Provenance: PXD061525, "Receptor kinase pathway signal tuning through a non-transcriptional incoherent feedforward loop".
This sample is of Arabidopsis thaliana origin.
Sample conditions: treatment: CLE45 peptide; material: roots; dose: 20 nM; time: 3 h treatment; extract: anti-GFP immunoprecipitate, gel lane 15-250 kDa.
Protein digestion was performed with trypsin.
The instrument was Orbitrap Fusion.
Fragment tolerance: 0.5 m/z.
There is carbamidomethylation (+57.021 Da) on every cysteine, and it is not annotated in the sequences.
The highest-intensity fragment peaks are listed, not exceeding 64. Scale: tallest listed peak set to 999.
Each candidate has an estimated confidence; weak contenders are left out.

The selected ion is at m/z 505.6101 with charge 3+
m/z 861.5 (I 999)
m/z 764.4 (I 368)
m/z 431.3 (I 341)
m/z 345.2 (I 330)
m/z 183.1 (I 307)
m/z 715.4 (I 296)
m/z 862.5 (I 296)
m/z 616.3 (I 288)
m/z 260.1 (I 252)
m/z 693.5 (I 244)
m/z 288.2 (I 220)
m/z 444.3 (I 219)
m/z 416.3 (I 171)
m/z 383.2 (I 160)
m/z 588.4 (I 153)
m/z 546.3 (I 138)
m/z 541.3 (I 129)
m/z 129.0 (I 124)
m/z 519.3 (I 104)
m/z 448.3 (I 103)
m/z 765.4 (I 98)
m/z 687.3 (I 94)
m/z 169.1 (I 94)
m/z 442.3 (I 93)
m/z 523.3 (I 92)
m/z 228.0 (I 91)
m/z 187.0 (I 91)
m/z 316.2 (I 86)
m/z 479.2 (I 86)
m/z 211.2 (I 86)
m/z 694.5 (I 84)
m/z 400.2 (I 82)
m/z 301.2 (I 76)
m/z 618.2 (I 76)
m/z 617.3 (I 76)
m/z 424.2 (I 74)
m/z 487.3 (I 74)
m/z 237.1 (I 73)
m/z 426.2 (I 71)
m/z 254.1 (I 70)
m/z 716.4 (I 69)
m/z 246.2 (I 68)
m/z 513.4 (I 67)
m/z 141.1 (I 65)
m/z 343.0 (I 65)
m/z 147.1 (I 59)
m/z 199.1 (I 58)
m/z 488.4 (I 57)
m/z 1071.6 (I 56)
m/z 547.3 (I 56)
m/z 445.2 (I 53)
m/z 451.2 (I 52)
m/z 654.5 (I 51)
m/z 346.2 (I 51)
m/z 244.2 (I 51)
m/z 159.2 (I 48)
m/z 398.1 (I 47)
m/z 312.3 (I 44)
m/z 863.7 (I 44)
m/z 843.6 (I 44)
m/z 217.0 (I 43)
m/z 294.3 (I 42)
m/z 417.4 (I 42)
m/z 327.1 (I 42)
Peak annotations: 129.0 [y1-H2O]; 147.1 [y1]; 159.2 [W immonium]; 246.2 [y2]; 260.1 [a2]; 288.2 [b2]; 345.2 [b3]; 383.2 [y3]; 416.3 [a4]; 426.2 [b4-H2O]; 431.3 [y7²⁺]; 444.3 [b4]; 445.2 [b4 13C]; 523.3 [b5-H2O]; 541.3 [b5]; 546.3 [y4]; 547.3 [y4 13C]; 654.5 [b6]; 693.5 [y5]; 694.5 [y5 13C]; 764.4 [y6]; 765.4 [y6 13C]; 861.5 [y7]; 862.5 [y7 13C]; 1071.6 [y9]
Best match: TWGVPIPAFYHVK
How sure: high, 99%
Chemical formula: C76H107N17O16
Calculated monoisotopic mass: 1513.8082 Da
Mass error: +0.2 ppm
Matched intensity: 58%
Cleavages seen: 11 of 12
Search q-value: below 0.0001
Residues whose order the peaks leave open: T1-W2